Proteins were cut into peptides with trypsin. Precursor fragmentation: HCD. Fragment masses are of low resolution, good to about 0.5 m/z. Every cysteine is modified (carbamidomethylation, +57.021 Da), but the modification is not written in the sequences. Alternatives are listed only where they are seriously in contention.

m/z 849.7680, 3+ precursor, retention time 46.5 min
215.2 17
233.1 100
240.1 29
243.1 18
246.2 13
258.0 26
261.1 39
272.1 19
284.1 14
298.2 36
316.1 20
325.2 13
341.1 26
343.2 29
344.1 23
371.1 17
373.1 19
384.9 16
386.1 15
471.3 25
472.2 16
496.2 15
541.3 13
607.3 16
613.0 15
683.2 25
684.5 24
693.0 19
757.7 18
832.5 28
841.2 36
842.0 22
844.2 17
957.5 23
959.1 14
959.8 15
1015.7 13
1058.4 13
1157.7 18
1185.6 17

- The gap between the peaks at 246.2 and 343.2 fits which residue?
  Spacing 97.0 -> proline (P), residue mass 97.1.

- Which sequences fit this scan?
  {"FLEQLTSTLEAEQTDGTPDKPVK": "99%"}

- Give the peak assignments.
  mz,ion
233.1,a(2)
243.1,b(2)-H2O
246.2,y(2)
261.1,b(2)
325.2,y(3)-H2O
343.2,y(3)
471.3,y(4)
683.2,y(6)
959.1,y(18)^2+
1015.7,y(19)^2+
1185.6,y(11)

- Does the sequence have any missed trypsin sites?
  None were missed.